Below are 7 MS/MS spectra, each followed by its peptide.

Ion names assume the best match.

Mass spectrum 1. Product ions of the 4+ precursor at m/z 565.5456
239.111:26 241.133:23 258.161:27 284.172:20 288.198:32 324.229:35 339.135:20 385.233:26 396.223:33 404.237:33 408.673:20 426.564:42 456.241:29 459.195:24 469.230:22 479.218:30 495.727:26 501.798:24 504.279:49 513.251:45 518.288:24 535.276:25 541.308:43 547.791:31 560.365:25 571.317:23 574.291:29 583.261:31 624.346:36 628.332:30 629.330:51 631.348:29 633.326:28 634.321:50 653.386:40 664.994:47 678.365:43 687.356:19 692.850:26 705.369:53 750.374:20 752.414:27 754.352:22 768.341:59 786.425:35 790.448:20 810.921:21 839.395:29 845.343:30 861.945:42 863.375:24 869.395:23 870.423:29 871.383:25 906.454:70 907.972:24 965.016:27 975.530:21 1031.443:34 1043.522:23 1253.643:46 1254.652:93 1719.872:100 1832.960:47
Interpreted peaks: [(504.279, "y(4)+"), (633.326, "y(5)+ +E"), (906.454, "y(8)+ +TTA"), (1043.522, "y(9)+ +H"), (1253.643, "y(11)+ +PL"), (752.414, "y(13)++ +IH"), (1719.872, "y(15)+ +TD"), (1832.960, "y(16)+ +L"), (513.251, "y(9)-H2O++"), (687.356, "y(12)-NH3++"), (907.972, "y(16)-H2O++"), (965.016, "y(17)-NH3++"), (324.229, "int PIL"), (653.386, "int PILTDI")]
Candidates:
1. SEPILTDIHPLHTTAESLER, 0.90
Mods: none
Precursor error: -0.4 ppm
Bonds covered: 8 of 19
Protein match: Disintegrin and metalloproteinase domain-containing protein 7 (Adam7, O35227)
Residues: 724-743

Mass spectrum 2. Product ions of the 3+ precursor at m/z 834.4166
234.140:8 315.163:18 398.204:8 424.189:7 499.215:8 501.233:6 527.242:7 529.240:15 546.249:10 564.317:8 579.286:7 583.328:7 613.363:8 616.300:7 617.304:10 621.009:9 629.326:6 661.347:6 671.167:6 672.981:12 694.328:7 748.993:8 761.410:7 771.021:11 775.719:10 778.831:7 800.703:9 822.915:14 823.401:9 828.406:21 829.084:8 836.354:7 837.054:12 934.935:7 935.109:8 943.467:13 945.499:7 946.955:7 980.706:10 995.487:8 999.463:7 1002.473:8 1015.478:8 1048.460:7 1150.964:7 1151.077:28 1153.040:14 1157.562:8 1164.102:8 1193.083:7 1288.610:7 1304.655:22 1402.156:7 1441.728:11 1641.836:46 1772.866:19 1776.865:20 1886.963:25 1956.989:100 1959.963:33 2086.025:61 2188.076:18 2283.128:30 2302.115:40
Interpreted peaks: [(1157.562, "y(10)+"), (579.286, "y(10)++"), (1641.836, "y(14)+"), (1772.866, "y(15)+ +M"), (943.467, "y(16)++ +L"), (1956.989, "y(17)+ +A"), (2086.025, "y(18)+ +E"), (1151.077, "y(20)++ +NT"), (315.163, "b(3)+ +TVN"), (616.300, "b(6)+ +TEA"), (1441.728, "b(13)+"), (2283.128, "y(20)-H2O+"), (398.204, "b(4)-H2O+"), (527.242, "b(5)-H2O+"), (828.406, "p-H2O+++")]
Candidates:
1. TVNTEALMTVFHPQNLENLDSK, 0.90
Mods: none
Precursor error: +0.5 ppm
Bonds covered: 9 of 21
Protein match: TBC1 domain family member 8B (Tbc1d8b, A3KGB4)
Residues: 428-449

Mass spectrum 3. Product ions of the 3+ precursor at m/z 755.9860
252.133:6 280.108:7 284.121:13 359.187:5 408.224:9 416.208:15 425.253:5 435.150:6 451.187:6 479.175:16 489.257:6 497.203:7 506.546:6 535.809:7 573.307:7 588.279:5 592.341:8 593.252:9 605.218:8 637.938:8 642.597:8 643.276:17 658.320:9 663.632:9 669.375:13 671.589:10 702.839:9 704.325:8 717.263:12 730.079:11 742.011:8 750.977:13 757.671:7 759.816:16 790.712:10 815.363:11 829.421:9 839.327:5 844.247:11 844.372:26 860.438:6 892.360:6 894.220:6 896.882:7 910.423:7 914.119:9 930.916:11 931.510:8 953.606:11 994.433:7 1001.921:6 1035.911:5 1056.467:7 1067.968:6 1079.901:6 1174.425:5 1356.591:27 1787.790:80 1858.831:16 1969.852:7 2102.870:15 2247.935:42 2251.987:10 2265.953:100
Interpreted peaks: [(669.375, "y(5)+"), (829.421, "y(6)+ +C(+57.02)"), (1356.591, "y(11)+"), (815.363, "y(13)++ +LC(+57.02)"), (1787.790, "y(15)+ +TG"), (1858.831, "y(16)+ +A"), (994.433, "y(17)++ +E"), (2102.870, "y(18)+ +D"), (479.175, "b(4)+"), (1056.467, "y(8)-NH3+"), (1969.852, "y(17)-H2O+"), (892.360, "b(8)-H2O+"), (2265.953, "p+"), (284.121, "int PEG")]
Candidates:
1. YDEATGLC(+57.02)PEGDEC(+57.02)PFLHR, 0.90
Mods: carbamidomethylation on C8 and carbamidomethylation on C14
Precursor error: -4.6 ppm
Bonds covered: 8 of 18
Protein match: RING finger protein unkempt homolog (Unk, Q8BL48)
Residues: 93-111

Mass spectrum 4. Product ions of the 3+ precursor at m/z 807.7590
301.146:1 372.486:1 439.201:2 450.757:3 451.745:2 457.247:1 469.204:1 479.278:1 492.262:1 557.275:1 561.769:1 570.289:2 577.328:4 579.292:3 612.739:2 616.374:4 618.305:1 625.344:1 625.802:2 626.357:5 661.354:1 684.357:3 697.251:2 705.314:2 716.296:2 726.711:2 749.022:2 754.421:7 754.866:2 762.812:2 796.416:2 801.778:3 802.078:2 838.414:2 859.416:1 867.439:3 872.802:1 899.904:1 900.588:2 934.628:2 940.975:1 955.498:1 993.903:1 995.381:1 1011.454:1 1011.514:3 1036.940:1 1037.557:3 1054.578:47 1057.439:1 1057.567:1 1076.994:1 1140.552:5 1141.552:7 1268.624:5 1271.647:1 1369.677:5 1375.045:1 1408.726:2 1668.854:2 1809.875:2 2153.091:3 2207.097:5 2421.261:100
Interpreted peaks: [(616.374, "y(6)+"), (450.757, "y(8)++ +FH"), (1054.578, "y(10)+ +PG"), (577.328, "y(11)++ +V"), (626.357, "b(5)+"), (754.421, "b(6)+ +Q"), (1011.514, "b(8)+ +EQ"), (1140.552, "b(9)+ +E"), (1268.624, "b(10)+ +Q"), (684.357, "b(11)++ +V"), (1668.854, "b(14)+ +PGF"), (1037.557, "y(10)-NH3+"), (625.802, "b(10)-H2O++"), (802.078, "p-NH3+++"), (2421.261, "p+"), (1141.552, "b(9)+ 13C")]
Candidates:
1. LRDQIQEQEQVPGFHTIAGVR, 0.90
Mods: none
Precursor error: -0.4 ppm
Bonds covered: 9 of 20
Protein match: Cilia- and flagella-associated protein 57 (Cfap57, Q9D180)
Residues: 1213-1233

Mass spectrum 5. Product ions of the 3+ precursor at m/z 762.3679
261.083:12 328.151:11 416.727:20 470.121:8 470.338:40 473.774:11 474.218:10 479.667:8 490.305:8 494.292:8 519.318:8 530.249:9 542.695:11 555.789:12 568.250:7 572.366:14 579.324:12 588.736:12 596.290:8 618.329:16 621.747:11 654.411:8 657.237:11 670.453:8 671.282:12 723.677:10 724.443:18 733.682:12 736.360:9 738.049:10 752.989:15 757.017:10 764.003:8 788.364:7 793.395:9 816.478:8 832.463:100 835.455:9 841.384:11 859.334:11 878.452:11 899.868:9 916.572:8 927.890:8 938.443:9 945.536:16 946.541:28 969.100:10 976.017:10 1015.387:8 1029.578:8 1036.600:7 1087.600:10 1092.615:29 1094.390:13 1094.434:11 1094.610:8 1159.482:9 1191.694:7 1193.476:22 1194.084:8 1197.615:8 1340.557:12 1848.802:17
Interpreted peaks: [(470.338, "y(4)+"), (832.463, "y(7)+ +C(+57.02)TT"), (416.727, "y(7)++"), (945.536, "y(8)+ +I"), (1092.615, "y(9)+ +F"), (1191.694, "y(10)+ +V"), (1094.434, "b(9)+"), (1193.476, "b(10)+ +V"), (1340.557, "b(11)+ +F"), (654.411, "y(6)-H2O+"), (588.736, "b(10)-NH3++"), (899.868, "b(15)-NH3++"), (474.218, "int KDTE")]
Candidates:
1. EMNDMKDTEVFIC(+57.02)TTPLLK, 0.90
Mods: carbamidomethylation on C13
Precursor error: +1.3 ppm
Bonds covered: 5 of 18
Protein match: 5'(3')-deoxyribonucleotidase, cytosolic type (Nt5c, Q9JM14)
Residues: 88-106

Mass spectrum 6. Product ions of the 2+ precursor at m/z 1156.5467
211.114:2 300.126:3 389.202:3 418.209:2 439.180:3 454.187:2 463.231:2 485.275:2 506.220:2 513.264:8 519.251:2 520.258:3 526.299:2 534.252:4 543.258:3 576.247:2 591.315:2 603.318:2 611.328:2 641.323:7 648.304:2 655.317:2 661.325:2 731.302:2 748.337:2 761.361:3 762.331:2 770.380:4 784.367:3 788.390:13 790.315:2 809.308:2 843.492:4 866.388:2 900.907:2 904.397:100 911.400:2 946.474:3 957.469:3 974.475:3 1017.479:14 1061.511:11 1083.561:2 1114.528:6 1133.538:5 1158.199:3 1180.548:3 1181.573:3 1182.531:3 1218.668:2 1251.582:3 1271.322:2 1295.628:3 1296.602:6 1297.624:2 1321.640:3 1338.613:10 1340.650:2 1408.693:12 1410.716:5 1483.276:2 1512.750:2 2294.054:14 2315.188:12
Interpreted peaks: [(418.209, "y(3)+ +QDR"), (519.251, "y(4)+ +T"), (904.397, "y(7)+ +PC(+57.02)Q"), (1017.479, "y(8)+ +I"), (1180.548, "y(9)+ +Y"), (1251.582, "y(10)+ +A"), (1338.613, "y(11)+ +S"), (513.264, "b(6)+"), (641.323, "b(7)+ +Q"), (788.390, "b(8)+ +F"), (974.475, "b(9)+ +W"), (1061.511, "b(10)+ +S"), (1295.628, "b(12)+ +AY"), (1408.693, "b(13)+ +I"), (790.315, "y(6)-NH3+"), (770.380, "b(8)-H2O+"), (1114.528, "b(11)-H2O+"), (485.275, "a(6)+"), (946.474, "a(9)+")]
Candidates:
1. DGLVGAQFWSAYIPC(+57.02)QTQDR, 0.99
Mods: carbamidomethylation on C15
Precursor error: +4.2 ppm
Bonds covered: 10 of 19
Protein match: Dipeptidase 3 (Dpep3, Q9DA79)
Residues: 129-148

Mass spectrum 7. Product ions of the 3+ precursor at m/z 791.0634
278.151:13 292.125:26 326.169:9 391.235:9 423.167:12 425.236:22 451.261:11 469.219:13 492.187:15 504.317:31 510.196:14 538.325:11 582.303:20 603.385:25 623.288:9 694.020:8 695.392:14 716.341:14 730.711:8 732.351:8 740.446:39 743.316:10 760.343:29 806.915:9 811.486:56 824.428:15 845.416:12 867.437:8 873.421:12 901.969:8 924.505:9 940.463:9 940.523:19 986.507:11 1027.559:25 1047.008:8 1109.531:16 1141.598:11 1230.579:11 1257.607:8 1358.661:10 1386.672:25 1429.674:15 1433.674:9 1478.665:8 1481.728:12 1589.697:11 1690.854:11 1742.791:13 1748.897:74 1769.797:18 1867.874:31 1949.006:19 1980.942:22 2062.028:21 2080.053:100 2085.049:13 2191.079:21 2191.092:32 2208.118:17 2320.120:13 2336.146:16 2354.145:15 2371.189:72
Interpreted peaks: [(278.151, "y(2)+ +MK"), (391.235, "y(3)+ +L"), (504.317, "y(4)+ +L"), (603.385, "y(5)+ +V"), (740.446, "y(6)+ +H"), (811.486, "y(7)+ +A"), (940.523, "y(8)+ +E"), (1027.559, "y(9)+ +S"), (1141.598, "y(10)+ +N"), (1748.897, "y(15)+"), (1949.006, "y(17)+ +SI"), (2080.053, "y(18)+ +M"), (694.020, "y(18)+++"), (2208.118, "y(19)+ +Q"), (292.125, "b(2)+ +YQ"), (423.167, "b(3)+ +M"), (510.196, "b(4)+ +S"), (623.288, "b(5)+ +I"), (760.343, "b(6)+ +H"), (873.421, "b(7)+ +L"), (986.507, "b(8)+ +L"), (1230.579, "b(10)+ +ED"), (716.341, "b(12)++ +NS"), (1867.874, "b(16)+"), (1980.942, "b(17)+ +L"), (1481.728, "y(13)-NH3+"), (2062.028, "y(18)-H2O+"), (2191.092, "y(19)-NH3+"), (492.187, "b(4)-H2O+"), (743.316, "b(6)-NH3+"), (732.351, "a(6)+"), (451.261, "int SIHL"), (469.219, "int MSIH")]
Candidates:
1. YQMSIHLLEDNSEAHVLLMK, 0.99
Mods: none
Precursor error: -1.2 ppm
Bonds covered: 17 of 19
Protein match: Sodium/potassium-transporting ATPase subunit alpha-4 (Atp1a4, Q9WV27)
Residues: 499-518

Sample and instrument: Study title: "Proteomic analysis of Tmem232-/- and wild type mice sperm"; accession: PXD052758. The analysed material came from Mus musculus. The protease here was trypsin. Mass spectrometer: timsTOF Pro. Charge deconvolution was applied to those fragments whose charge was readable.